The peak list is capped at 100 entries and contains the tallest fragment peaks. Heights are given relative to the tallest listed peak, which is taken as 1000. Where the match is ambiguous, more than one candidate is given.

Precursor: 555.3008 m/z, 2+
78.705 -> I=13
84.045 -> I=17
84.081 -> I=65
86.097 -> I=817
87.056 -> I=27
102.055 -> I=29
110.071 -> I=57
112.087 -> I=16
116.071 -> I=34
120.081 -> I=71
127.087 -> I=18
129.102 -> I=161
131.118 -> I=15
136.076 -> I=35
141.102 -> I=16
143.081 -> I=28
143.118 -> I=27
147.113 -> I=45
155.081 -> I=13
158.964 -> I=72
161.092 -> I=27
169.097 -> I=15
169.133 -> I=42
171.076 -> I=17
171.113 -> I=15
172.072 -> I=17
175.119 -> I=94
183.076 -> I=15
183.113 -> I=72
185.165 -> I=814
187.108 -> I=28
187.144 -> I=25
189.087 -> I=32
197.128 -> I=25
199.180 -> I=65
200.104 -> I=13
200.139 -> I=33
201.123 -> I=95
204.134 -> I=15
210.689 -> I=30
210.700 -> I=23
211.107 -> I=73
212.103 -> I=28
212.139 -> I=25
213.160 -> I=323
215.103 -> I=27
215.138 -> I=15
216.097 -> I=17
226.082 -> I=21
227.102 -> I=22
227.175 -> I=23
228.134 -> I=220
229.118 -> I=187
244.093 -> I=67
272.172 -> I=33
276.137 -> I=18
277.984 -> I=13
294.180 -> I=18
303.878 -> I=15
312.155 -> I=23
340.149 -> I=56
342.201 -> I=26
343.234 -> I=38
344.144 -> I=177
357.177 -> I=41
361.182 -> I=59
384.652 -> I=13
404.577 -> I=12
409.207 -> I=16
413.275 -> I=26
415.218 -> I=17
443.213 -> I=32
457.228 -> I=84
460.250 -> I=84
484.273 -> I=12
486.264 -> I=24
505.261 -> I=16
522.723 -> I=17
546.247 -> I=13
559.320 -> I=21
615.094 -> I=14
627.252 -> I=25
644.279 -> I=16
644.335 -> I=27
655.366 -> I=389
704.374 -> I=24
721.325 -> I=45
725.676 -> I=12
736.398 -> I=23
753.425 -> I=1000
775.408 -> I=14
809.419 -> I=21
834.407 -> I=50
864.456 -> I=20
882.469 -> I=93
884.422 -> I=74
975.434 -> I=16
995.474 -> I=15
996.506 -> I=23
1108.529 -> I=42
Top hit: LNEPPVVGER
Estimated probability: 0.99
Could also be: n/a
Modified residues: none; Molecular formula: C48H80N14O16; Calculated monoisotopic mass: 1108.5877 Da; Mass error: -0.6 ppm; Protein: Uncharacterized protein (NCAV_1579, A0A2K5AT13); Precursor neutral mass: 1108.587 Da; Termini: one end was not made by the enzyme
Peaks accounted for: 84.05 (imm E-18); 86.10 (imm L/I); 87.06 (imm N); 102.06 (imm E); 112.09 (imm R-17); 175.12 (y1); 200.14 (a2); 211.11 (b2-17); 228.13 (b2); 294.18 (int PPV); 340.15 (b3-17); 357.18 (b3); 361.18 (y3); 460.25 (y4); 559.32 (y5); 736.40 (y7-17); 753.43 (y7); 864.46 (y8-18); 882.47 (y8); 996.51 (y9)

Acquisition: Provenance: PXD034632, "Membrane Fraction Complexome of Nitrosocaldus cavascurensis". Sample organism: Candidatus Nitrosocaldus cavascurensis. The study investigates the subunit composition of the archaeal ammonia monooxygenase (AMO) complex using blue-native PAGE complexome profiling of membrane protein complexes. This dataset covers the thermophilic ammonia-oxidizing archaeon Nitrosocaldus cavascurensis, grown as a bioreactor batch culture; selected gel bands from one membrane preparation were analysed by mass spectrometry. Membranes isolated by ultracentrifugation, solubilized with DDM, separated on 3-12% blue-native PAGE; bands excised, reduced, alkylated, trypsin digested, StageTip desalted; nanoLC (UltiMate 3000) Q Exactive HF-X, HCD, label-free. Experimental condition: material: cell membrane fraction; medium: freshwater medium with 1 mM ammonium chloride and 1 mM pyruvate; setting: bioreactor batch culture at 68 °C, pH 7.0; extract: n-dodecyl-beta-D-maltoside solubilized membrane proteins, blue-native PAGE gel bands. The peptides result from digestion with trypsin. Where isotope peaks gave a fragment's charge, it was converted to its singly charged m/z.